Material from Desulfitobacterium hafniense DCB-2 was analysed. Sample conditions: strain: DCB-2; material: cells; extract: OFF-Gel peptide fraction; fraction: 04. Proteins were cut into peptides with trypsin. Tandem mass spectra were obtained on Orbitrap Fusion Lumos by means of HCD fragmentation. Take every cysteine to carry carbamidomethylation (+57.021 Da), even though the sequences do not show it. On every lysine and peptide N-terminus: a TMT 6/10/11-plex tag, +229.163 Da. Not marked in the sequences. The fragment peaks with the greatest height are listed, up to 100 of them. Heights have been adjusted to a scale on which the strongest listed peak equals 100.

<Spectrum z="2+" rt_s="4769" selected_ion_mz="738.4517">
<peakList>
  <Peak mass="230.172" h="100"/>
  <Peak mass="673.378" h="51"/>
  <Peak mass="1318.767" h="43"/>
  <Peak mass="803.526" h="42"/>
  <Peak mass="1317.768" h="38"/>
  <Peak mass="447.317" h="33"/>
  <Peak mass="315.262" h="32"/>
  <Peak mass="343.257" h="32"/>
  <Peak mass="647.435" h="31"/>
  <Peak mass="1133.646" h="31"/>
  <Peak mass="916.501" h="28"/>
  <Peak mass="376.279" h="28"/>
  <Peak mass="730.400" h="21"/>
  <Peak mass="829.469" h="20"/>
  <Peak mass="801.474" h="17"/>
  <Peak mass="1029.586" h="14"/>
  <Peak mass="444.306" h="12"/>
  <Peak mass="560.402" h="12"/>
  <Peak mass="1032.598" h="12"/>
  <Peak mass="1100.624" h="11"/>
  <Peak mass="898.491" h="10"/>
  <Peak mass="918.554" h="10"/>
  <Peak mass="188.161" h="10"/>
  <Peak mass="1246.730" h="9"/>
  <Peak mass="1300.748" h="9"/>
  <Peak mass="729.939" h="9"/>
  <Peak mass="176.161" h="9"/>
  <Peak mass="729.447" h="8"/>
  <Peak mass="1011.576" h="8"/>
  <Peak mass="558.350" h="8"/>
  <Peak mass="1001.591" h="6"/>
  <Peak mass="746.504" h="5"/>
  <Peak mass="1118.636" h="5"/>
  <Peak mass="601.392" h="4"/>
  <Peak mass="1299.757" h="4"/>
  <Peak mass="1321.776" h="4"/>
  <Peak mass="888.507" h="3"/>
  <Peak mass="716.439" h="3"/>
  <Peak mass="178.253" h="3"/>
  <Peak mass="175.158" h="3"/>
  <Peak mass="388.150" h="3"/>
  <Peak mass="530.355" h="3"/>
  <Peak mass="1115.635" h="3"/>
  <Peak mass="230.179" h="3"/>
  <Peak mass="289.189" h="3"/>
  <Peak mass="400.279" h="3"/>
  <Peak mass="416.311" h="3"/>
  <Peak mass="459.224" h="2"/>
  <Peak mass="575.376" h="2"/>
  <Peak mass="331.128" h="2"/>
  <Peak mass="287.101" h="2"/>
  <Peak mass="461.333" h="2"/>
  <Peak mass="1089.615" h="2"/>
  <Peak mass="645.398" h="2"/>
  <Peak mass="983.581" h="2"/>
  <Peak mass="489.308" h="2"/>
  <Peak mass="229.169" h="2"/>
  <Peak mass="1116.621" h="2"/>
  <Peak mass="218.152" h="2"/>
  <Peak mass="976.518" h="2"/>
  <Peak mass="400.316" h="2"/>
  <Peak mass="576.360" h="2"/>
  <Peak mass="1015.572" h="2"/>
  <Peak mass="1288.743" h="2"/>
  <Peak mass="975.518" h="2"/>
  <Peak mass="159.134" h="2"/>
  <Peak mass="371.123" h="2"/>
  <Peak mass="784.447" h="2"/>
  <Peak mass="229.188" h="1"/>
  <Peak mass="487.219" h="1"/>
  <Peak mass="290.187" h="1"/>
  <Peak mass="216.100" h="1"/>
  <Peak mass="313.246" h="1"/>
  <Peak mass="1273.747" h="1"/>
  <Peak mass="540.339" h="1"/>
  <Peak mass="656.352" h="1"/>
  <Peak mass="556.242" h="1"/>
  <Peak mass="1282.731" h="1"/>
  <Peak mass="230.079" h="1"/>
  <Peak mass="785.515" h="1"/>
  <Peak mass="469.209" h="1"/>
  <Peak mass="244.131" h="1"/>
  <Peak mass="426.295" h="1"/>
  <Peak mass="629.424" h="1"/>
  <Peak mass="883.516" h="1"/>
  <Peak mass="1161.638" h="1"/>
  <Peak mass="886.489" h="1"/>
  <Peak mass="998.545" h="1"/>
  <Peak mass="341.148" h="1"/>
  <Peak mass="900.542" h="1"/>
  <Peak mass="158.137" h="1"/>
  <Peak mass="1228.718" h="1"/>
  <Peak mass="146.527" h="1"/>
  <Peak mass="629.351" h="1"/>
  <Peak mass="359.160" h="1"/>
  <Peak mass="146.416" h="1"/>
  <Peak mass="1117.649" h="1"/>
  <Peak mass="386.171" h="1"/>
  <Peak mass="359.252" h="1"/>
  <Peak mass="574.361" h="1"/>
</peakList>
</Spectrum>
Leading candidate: ITNDGVSIAK
Confidence: 99%
Formula: C59[13C]8H116N14[15N]2O20
Matched intensity: 75%
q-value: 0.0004
Species: Desulfitobacterium hafniense
Neutral mass: 1474.889 Da
Residues whose order the peaks leave open: none
Interpreted peaks: 230.172 whole tag | 673.378 b4 | 803.526 y6 | 447.317 y2 | 315.262 a1 | 343.257 b1 | 647.435 y4 | 1133.646 y9 | 916.501 b7 | 376.279 y1 | 730.400 b5 | 829.469 b6 | 801.474 a6 | 1029.586 b8 | 444.306 b2 | 560.402 y3 | 1032.598 y8 | 1100.624 b9 | 898.491 b7-H2O | 918.554 y7 | 729.939 prec-NH3(2+) | 729.447 prec-H2O(2+) | 1011.576 b8-H2O | 558.350 b3 | 1001.591 a8 | 746.504 y5 | 888.507 a7 | 388.150 int TNDG | 530.355 a3 | 1115.635 y9-H2O | 416.311 a2 | 331.128 int TND | 287.101 int NDG | 1116.621 y9-NH3 | 1015.572 y8-NH3 | 216.100 int TN | 540.339 b3-H2O | 656.352 b4-NH3 | 230.079 int ND | 785.515 y6-H2O | 244.131 int GVS | 426.295 b2-H2O | 629.424 y4-H2O | 900.542 y7-H2O | 359.160 int DGVS | 386.171 int NDGV | 359.252 y1-NH3